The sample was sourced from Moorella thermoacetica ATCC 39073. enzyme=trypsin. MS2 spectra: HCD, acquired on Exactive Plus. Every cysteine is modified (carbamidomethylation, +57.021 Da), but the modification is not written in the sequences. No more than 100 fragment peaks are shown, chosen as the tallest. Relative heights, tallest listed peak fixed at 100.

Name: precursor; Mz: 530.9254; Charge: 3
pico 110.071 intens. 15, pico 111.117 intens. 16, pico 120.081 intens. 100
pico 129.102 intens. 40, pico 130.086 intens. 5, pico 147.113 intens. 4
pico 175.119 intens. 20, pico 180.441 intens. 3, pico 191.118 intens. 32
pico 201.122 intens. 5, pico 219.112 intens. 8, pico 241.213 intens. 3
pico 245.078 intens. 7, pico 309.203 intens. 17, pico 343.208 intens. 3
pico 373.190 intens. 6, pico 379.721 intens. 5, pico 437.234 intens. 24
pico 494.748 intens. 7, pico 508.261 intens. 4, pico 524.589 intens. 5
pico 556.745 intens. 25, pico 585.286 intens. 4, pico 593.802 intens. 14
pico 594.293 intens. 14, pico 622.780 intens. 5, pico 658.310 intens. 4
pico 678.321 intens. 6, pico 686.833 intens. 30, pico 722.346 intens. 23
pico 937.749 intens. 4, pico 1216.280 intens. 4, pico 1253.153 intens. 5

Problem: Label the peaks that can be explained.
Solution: imm. F at 120.08, y1-H2O at 129.10, y1-NH3 at 130.09, y1 at 147.11, a2 at 191.12, y2-NH3 at 201.12, b2 at 219.11, y6++ at 379.72, y7++ at 437.23, y8++ at 494.75, y10-NH3++ at 585.29, y10++ at 593.80, y11++ at 658.31, y12++ at 686.83, y13++ at 722.35

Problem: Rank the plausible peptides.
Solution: FAGEPTDDRRNNAK 99%

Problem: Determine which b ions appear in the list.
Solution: b2.

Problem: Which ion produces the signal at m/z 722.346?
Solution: Ion: y13++. m/z: 722.346. Corresponds to the last 13 residues (AGEPTDDRRNNAK), charge 2+.

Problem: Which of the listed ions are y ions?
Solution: y1, y6, y7, y8, y10, y11, y12 and y13.